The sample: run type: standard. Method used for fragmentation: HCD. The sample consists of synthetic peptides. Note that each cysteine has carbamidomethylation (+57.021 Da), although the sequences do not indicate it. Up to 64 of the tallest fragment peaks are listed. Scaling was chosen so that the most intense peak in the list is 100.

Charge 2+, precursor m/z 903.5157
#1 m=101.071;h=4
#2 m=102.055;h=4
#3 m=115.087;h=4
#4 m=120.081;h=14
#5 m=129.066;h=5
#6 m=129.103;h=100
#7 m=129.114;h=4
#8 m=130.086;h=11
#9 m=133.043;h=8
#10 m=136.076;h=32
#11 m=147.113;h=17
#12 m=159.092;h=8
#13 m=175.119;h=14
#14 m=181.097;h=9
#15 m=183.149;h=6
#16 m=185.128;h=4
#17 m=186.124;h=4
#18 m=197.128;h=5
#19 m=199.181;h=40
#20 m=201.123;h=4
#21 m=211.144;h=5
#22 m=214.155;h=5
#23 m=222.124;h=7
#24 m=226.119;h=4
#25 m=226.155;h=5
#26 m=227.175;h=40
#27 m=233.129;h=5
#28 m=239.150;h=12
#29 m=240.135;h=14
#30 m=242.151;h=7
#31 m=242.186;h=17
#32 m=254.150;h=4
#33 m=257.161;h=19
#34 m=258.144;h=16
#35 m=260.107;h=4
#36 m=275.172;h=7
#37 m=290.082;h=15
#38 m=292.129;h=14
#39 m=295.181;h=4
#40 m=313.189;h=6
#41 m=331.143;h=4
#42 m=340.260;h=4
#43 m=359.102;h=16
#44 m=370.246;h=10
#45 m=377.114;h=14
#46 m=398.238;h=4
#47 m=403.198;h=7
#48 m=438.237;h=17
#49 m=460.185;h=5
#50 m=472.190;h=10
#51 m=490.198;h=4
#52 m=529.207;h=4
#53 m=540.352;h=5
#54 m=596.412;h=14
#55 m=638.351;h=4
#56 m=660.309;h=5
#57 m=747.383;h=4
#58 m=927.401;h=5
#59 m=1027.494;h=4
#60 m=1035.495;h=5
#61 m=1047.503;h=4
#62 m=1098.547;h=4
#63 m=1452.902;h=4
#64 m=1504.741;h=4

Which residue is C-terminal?
Lysine, i.e. K.

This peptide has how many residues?
The peptide has 15 residues.

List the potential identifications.
LLIKQIAVCESIYQK - 0.99

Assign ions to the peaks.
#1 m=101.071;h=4 [imm Q]
#2 m=102.055;h=4 [imm E]
#3 m=115.087;h=4 [?]
#4 m=120.081;h=14 [?]
#5 m=129.066;h=5 [?]
#6 m=129.103;h=100 [y1-H2O]
#7 m=129.114;h=4 [?]
#8 m=130.086;h=11 [y1-NH3]
#9 m=133.043;h=8 [imm C(cam)]
#10 m=136.076;h=32 [imm Y]
#11 m=147.113;h=17 [y1]
#12 m=159.092;h=8 [?]
#13 m=175.119;h=14 [?]
#14 m=181.097;h=9 [?]
#15 m=183.149;h=6 [?]
#16 m=185.128;h=4 [?]
#17 m=186.124;h=4 [?]
#18 m=197.128;h=5 [?]
#19 m=199.181;h=40 [a2]
#20 m=201.123;h=4 [?]
#21 m=211.144;h=5 [?]
#22 m=214.155;h=5 [?]
#23 m=222.124;h=7 [?]
#24 m=226.119;h=4 [?]
#25 m=226.155;h=5 [?]
#26 m=227.175;h=40 [b2]
#27 m=233.129;h=5 [?]
#28 m=239.150;h=12 [?]
#29 m=240.135;h=14 [?]
#30 m=242.151;h=7 [?]
#31 m=242.186;h=17 [?]
#32 m=254.150;h=4 [?]
#33 m=257.161;h=19 [y2-H2O]
#34 m=258.144;h=16 [y2-NH3]
#35 m=260.107;h=4 [?]
#36 m=275.172;h=7 [y2]
#37 m=290.082;h=15 [?]
#38 m=292.129;h=14 [?]
#39 m=295.181;h=4 [?]
#40 m=313.189;h=6 [QIA internal]
#41 m=331.143;h=4 [AVC internal]
#42 m=340.260;h=4 [b3]
#43 m=359.102;h=16 [CES-H2O internal]
#44 m=370.246;h=10 [IKQ internal]
#45 m=377.114;h=14 [CES internal]
#46 m=398.238;h=4 [?]
#47 m=403.198;h=7 [?]
#48 m=438.237;h=17 [y3]
#49 m=460.185;h=5 [AVCE internal]
#50 m=472.190;h=10 [?]
#51 m=490.198;h=4 [CESI internal]
#52 m=529.207;h=4 [?]
#53 m=540.352;h=5 [?]
#54 m=596.412;h=14 [b5]
#55 m=638.351;h=4 [y5]
#56 m=660.309;h=5 [?]
#57 m=747.383;h=4 [?]
#58 m=927.401;h=5 [?]
#59 m=1027.494;h=4 [?]
#60 m=1035.495;h=5 [?]
#61 m=1047.503;h=4 [?]
#62 m=1098.547;h=4 [?]
#63 m=1452.902;h=4 [?]
#64 m=1504.741;h=4 [?]

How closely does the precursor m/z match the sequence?
m/z calculated: 903.5133. Resulting error: +2.6 ppm.

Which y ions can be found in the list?
y1, y2, y3 and y5.

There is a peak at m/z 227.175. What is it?
It is b2 at m/z 227.175: the first 2 residues (LL), charge 1+.